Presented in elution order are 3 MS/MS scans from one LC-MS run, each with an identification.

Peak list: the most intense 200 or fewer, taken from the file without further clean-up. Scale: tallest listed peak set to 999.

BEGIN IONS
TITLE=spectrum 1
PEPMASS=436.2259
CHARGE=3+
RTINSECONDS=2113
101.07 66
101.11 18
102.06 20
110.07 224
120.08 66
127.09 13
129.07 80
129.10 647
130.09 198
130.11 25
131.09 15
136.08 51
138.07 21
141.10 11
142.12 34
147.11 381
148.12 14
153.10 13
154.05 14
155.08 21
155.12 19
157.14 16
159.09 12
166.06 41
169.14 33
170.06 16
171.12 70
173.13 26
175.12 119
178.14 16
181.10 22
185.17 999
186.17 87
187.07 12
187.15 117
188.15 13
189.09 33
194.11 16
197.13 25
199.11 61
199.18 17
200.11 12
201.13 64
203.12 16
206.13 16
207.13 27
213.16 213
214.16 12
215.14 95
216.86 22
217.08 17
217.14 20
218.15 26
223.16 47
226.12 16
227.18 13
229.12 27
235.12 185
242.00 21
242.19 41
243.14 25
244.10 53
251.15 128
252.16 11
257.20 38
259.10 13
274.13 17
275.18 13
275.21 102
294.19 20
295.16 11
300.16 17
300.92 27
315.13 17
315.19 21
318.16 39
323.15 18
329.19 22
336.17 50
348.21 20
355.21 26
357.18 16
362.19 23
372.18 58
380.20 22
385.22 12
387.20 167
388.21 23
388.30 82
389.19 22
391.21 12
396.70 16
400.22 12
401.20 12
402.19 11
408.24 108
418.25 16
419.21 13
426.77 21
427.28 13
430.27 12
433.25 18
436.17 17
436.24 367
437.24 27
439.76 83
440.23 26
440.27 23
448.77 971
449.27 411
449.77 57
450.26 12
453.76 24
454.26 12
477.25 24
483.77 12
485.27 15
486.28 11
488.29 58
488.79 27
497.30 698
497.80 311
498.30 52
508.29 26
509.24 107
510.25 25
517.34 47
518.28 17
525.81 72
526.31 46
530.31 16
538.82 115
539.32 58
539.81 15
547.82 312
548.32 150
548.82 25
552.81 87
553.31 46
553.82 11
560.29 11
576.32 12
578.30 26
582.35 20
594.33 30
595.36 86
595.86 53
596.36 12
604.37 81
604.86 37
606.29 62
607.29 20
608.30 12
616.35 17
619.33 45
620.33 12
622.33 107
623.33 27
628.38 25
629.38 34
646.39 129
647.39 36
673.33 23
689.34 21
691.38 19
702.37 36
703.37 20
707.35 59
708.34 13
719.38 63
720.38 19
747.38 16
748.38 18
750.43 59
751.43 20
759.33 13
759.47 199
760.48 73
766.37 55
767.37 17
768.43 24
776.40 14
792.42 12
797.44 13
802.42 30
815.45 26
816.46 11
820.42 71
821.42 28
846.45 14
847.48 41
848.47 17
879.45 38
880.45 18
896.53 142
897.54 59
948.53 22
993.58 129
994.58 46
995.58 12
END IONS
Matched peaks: [(101.07, "a2"), (101.11, "imm(K)"), (110.07, "imm(H)"), (129.07, "b2"), (129.10, "y1-H2O"), (130.09, "y1-NH3"), (130.11, "y1-H2O 13C"), (131.09, "y1-NH3 13C"), (136.08, "imm(Y)"), (147.11, "y1"), (148.12, "y1 13C"), (200.11, "b3"), (201.13, "y2-NH3"), (218.15, "y2"), (315.13, "b4"), (355.21, "y3"), (440.23, "y7++"), (518.28, "y4"), (619.33, "y5"), (620.33, "y5 13C"), (702.37, "y6-CH4SO"), (703.37, "y6-CH4SO 13C"), (766.37, "y6"), (767.37, "y6 13C"), (879.45, "y7"), (880.45, "y7 13C")]
Leading candidate: AGADIIM[Oxidation]TYHAK (strong, 90%)
Likely also present: VITPHLEEIKK/3 at m/z 436.27, with b2 213.16, y2 275.21, y3 388.30, y4 517.34, b5 548.32, y5 646.39, y6 759.47, y7 896.53, y8 993.58

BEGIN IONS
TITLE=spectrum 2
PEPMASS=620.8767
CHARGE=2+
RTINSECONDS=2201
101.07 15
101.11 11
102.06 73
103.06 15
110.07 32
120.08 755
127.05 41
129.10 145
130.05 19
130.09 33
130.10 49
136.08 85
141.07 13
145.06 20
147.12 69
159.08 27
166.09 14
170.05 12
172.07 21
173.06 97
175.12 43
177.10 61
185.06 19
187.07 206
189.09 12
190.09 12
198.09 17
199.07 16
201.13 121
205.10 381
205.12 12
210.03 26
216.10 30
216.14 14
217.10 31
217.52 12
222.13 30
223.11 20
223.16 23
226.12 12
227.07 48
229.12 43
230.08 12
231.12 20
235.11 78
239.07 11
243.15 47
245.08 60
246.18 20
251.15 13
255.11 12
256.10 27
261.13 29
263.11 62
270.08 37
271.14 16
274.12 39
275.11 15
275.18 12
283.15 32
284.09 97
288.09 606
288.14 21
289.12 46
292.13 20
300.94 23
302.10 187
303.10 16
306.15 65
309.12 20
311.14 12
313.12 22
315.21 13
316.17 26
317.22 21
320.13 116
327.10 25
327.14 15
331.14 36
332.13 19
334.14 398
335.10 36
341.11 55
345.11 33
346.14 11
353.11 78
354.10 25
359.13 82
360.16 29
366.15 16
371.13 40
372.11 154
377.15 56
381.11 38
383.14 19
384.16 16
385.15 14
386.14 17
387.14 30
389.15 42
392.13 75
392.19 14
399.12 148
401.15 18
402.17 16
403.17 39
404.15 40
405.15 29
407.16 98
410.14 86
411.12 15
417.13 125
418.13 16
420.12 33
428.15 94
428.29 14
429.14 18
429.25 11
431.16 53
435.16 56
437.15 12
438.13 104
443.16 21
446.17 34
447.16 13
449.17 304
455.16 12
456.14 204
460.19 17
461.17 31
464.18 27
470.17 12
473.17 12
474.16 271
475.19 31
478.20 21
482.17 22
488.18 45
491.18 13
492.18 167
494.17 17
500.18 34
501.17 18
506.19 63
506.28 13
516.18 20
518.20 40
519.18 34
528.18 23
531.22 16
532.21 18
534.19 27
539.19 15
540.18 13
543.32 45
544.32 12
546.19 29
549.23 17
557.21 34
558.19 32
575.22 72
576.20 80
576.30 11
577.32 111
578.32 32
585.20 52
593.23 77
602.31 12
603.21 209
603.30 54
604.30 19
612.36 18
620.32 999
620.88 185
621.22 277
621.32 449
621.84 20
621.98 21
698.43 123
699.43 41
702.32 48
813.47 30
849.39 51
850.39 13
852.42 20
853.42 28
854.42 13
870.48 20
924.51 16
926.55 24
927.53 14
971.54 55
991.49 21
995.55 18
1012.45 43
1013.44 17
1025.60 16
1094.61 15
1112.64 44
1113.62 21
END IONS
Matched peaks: [(101.11, "a1"), (130.09, "y1-NH3"), (147.12, "y1"), (216.14, "b2"), (246.18, "y2"), (315.21, "b3"), (317.22, "y3"), (428.29, "b4"), (543.32, "b5"), (544.32, "b5 13C"), (612.36, "p-NH3++"), (698.43, "y7"), (699.43, "y7 13C"), (924.51, "b9"), (995.55, "b10"), (1025.60, "y10"), (1094.61, "b11"), (1112.64, "y11")]
Leading candidate: KSVLDPQGVAVK (strong, 90%)

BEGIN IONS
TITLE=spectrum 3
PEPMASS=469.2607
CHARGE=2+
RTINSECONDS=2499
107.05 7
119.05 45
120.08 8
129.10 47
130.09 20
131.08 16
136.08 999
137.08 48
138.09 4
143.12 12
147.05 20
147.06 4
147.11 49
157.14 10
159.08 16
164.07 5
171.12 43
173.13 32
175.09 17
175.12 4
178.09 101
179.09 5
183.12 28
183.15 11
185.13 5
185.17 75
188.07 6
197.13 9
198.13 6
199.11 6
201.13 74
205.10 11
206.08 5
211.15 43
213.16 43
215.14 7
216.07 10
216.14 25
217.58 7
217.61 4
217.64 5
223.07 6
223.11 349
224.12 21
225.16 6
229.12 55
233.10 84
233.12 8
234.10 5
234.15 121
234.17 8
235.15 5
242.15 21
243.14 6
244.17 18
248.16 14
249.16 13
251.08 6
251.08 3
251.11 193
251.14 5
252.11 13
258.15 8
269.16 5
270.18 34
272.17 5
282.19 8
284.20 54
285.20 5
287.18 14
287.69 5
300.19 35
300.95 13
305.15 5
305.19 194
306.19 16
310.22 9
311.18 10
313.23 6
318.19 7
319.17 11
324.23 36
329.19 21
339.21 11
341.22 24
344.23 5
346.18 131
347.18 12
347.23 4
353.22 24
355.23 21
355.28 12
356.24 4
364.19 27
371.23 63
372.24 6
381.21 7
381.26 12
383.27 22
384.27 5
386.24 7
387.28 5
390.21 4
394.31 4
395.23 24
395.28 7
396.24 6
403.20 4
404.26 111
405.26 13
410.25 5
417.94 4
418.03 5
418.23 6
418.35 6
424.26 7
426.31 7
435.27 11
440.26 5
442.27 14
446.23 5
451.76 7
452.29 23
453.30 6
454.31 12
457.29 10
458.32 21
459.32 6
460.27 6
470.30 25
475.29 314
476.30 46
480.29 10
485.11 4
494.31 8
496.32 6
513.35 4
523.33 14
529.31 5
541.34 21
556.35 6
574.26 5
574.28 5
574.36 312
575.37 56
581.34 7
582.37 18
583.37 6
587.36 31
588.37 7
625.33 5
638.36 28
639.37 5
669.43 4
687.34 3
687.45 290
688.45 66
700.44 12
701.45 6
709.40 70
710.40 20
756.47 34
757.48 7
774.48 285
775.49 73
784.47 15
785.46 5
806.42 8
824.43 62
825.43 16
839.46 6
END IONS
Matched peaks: [(120.08, "imm(F)"), (129.10, "y1-H2O"), (130.09, "y1-NH3"), (147.11, "y1"), (201.13, "a2"), (229.12, "b2"), (248.16, "y2"), (272.17, "a3"), (476.30, "y4-H2O"), (494.31, "y4"), (581.34, "y5"), (638.36, "y6"), (639.37, "y6 13C"), (709.40, "y7"), (710.40, "y7 13C"), (806.42, "y8-H2O"), (824.43, "y8"), (825.43, "y8 13C")]
Leading candidate: LDAGSVFTK (strong, 90%)
Likely also present: YSLVAVASK/2 at m/z 469.28, with y2 234.15, b2 251.11, y3 305.19, b3 364.19, y4 404.26, y5 475.29, y6 574.36, y7 687.45, y8 774.48

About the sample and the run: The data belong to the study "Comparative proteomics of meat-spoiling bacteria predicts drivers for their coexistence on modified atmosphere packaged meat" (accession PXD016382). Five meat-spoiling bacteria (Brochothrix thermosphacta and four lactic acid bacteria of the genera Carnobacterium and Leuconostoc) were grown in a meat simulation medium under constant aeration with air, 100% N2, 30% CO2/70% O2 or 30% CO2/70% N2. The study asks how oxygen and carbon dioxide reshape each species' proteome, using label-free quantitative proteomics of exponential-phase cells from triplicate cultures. Experimental condition: material: bacterial cells; medium: meat simulation medium; time: exponential growth phase. Protease: trypsin. Spectra from Q Exactive HF-X, fragmentation method HCD.